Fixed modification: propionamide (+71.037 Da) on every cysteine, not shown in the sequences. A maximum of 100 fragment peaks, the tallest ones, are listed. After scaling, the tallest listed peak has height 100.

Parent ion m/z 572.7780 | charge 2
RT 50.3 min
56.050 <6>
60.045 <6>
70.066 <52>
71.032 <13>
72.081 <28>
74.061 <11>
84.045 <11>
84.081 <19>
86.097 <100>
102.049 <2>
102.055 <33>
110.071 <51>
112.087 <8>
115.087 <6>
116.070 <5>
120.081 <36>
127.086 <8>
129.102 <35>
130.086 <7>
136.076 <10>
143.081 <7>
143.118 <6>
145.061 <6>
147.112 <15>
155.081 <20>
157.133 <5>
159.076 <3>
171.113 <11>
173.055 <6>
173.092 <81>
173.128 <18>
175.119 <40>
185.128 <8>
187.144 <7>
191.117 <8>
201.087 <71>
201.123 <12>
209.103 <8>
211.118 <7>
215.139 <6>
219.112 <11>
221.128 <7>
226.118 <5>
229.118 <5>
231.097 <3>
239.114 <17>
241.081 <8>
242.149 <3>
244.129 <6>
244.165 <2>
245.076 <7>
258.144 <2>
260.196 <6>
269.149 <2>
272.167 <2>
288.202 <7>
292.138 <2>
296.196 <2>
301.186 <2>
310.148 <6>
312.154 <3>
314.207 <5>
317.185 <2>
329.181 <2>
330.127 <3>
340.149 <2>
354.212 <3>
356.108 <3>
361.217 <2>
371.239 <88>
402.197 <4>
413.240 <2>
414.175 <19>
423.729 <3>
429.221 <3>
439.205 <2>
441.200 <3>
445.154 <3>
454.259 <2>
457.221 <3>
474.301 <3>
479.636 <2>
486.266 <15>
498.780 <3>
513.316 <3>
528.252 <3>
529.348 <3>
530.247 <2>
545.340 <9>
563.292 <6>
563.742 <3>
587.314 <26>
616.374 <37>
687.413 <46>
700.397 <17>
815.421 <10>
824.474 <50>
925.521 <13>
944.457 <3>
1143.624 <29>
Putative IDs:
#1 AEEDLTDPVR (confident, 99%)
PTMs: none; Theoretical neutral mass: 1143.5408 Da; Precursor mass error: +0.6 ppm; Backbone bonds with an ion: 7 of 9; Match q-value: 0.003; Neutral mass: 1143.541 Da; Cleavage: one end was not made by the enzyme; Residues whose order the peaks leave open: A1-E2, P8-V9
Explained peaks:
70.066  imm(P)
72.081  imm(V)
74.061  imm(T)
84.045  imm(E-H2O)
86.097  imm(L/I)
102.055  imm(E)
112.087  imm(R-NH3)
173.092  a2
175.119  y1
187.144  internal LT-CO
201.087  b2
201.123  internal DL-CO
215.139  internal LT
229.118  internal DL
245.076  internal ED
312.154  internal DPV
330.127  b3
354.212  y3-NH3
371.239  y3
445.154  b4
486.266  y4
528.252  y9-H2O²⁺
587.314  y5
700.397  y6
815.421  y7

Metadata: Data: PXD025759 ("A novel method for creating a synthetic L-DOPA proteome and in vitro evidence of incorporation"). Biological source: Homo sapiens. Sample conditions: strain: SH-SY5Y; material: cell lysate tryptic digest (pooled, untreated cells); treatment: tyrosinase conversion; dose: tyrosinase:peptide 1:1. The proteins underwent trypsin digestion. Measured on Q Exactive.